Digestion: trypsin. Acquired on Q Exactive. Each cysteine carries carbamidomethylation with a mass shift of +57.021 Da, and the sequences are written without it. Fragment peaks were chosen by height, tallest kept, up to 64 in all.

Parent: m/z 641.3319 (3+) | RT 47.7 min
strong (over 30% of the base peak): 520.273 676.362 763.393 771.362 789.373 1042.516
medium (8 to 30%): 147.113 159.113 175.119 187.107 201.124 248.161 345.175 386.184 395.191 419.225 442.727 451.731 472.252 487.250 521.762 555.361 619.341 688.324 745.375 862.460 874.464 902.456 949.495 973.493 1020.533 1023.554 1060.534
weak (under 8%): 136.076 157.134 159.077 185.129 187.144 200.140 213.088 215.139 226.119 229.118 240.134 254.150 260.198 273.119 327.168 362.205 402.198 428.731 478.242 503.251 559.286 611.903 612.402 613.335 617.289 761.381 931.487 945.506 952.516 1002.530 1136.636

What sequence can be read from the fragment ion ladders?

Precursor neutral mass is 1920.974 Da (m/z 641.3319, charge state 3+).

y-ion series, C-terminus onward, starting at 19.018 (water plus a proton):
y1 147.113: +128.095 = K
y2 248.161: +101.048 = T
y3 362.205: +114.044 = N
y4 419.225: +57.020 = G
y5 520.273: +101.048 = T
y6 619.341: +99.068 = V
y7 676.362: +57.021 = G
y8 763.393: +87.031 = S
y9 862.460: +99.067 = V
y10 949.495: +87.035 = S
y11 1020.533: +71.038 = A
Delta mass, final y ion to intact peptide (MH+): 901.45 = a stretch of undetermined residues

We read the b series from the N-terminus, starting from a proton (1.007):
b? 472.252: +471.245 = a stretch of undetermined residues
b? 559.286: +87.034 = S
b? 688.324: +129.038 = E
b? 789.373: +101.049 = T
b? 902.456: +113.083 = L/I
b? 973.493: +71.037 = A
b? 1060.534: +87.041 = S

Together the steps give [471.245]SETLASVSGVTGNTK, with each open stretch written as its mass. Leu and Ile weigh the same, so both are written L.

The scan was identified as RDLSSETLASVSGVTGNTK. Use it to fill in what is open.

471.245: RDLS, 471.244 by calculation
Its calculated mass is 1920.975 Da, and the precursor gives 1920.974.

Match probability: 99%
Peaks accounted for: {"147.113": "y1", "157.134": "int. LA-CO", "159.077": "int. AS", "159.113": "int. SV-CO", "185.129": "int. LA", "187.107": "int. SV", "187.144": "int. TL-CO", "201.124": "int. LS", "215.139": "int. TL", "229.118": "int. DL", "248.161": "y2", "273.119": "int. TGN", "345.175": "y3-NH3", "362.205": "y3", "386.184": "b7-H2O++", "395.191": "b7++", "402.198": "y4-NH3", "419.225": "y4", "442.727": "b8-H2O++", "451.731": "b8++", "472.252": "b4", "478.242": "b9-H2O++", "487.250": "b9++", "503.251": "y5-NH3", "520.273": "y5", "521.762": "b10-H2O++", "559.286": "b5", "619.341": "y6", "676.362": "y7", "688.324": "b6", "761.381": "a7", "763.393": "y8", "771.362": "b7-H2O", "789.373": "b7", "862.460": "y9", "874.464": "a8", "902.456": "b8", "931.487": "y10-H2O", "945.506": "a9", "949.495": "y10", "973.493": "b9", "1002.530": "y11-H2O", "1020.533": "y11", "1042.516": "b10-H2O", "1060.534": "b10"}